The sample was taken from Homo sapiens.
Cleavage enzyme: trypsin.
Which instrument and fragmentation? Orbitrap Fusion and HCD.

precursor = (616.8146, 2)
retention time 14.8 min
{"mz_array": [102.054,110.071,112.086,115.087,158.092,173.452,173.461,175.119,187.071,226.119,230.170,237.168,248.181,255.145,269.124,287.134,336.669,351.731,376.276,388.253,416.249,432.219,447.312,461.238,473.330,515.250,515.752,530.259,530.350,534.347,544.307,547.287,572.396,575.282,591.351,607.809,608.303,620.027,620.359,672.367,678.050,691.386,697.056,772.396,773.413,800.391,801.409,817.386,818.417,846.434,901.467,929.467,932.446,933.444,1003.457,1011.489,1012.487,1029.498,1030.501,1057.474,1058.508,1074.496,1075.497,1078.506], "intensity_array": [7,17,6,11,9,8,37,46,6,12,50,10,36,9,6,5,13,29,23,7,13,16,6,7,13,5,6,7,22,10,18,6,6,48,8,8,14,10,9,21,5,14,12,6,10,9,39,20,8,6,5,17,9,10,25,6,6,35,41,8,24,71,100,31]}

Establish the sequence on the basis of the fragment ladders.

Converting the precursor at m/z 616.8146 (2+) to neutral mass gives 1231.615 Da.

y series | from C-terminus | start H2O + H+ (19.018):
y1 175.119: +156.101 = R
y3 432.219: +257.100 = possibly A + W, or C(+57.02) + P, or E + Q (order not shown)
y? 817.386: +385.167 = an open gap
Gap from the last y ion to MH+: 415.24 = W with the terminal +229.16

b series (read from the N-terminus; start 1.007, a proton):
b1 416.249: +415.242 = W with the terminal +229.16
b2 544.307: +128.058 = Q
b3 672.367: +128.060 = Q
b4 801.409: +129.042 = E
b5 929.467: +128.058 = Q
b6 1058.508: +129.041 = E
Gap from the last b ion to MH+ - H2O: 156.10 = R

The spectrum matches [TMT6plex]-WQQEQER, whose calculated mass is 1231.615 Da.

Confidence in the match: 98%
Annotation: [(102.054, "Imm-E"), (112.086, "Imm-R-NH3"), (158.092, "y1-NH3+"), (175.119, "y1+"), (230.170, "whole tag"), (287.134, "y2-NH3+"), (388.253, "a1+"), (416.249, "b1+"), (432.219, "y3+"), (544.307, "b2+"), (607.809, "prec-H2O++"), (608.303, "prec-NH3++"), (672.367, "b3+"), (773.413, "a4+"), (801.409, "b4+"), (817.386, "y6+"), (901.467, "a5+"), (929.467, "b5+"), (1058.508, "b6+")]